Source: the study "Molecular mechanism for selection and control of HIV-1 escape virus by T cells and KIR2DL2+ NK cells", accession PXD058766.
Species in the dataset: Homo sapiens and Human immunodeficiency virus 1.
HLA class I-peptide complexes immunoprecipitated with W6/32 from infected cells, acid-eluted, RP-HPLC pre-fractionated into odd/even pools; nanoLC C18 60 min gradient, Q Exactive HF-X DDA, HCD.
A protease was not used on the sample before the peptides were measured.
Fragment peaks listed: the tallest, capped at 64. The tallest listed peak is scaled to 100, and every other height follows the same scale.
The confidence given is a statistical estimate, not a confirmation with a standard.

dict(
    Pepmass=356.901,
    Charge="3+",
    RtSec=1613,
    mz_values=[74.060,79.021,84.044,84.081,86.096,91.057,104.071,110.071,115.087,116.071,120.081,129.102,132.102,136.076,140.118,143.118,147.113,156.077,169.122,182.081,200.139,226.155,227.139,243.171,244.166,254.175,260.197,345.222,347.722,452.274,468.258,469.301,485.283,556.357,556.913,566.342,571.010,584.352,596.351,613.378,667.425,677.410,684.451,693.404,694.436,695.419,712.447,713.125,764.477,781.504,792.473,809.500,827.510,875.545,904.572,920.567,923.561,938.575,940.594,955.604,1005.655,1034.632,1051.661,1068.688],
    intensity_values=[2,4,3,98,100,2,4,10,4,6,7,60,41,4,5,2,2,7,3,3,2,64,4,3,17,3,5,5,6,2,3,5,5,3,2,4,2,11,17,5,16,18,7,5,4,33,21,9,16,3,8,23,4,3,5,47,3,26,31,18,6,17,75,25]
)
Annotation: 132.102: y1+, 260.197: y2+, 940.594: y8+, 200.139: b2+, 485.283: b4+, 613.378: b5+, 712.447: b6+, 809.500: b7+, 469.301: b8++, 243.171: y2-NH3+, 923.561: y8-NH3+, 468.258: b4-NH3+, 596.351: b5-NH3+, 694.436: b6-H2O+, 695.419: b6-NH3+, 347.722: b6-H2O++, 792.473: b7-NH3+, 920.567: b8-NH3+, 684.451: a6+, 781.504: a7+, 1068.688: precursor+, 84.044: immonium E-H2O, 84.081: immonium K-NH3, 86.096: immonium L/I
Candidates:
#1 KAREKVPKL - near certain
Calculated monoisotopic mass: 1067.6815 Da
Explained intensity: 52%
Backbone bonds with an ion: 7 of 8
From protein: Caspase-8 (CASP8, Q14790)
Measured neutral mass: 1067.681 Da
Order not shown by the fragments: R3-E4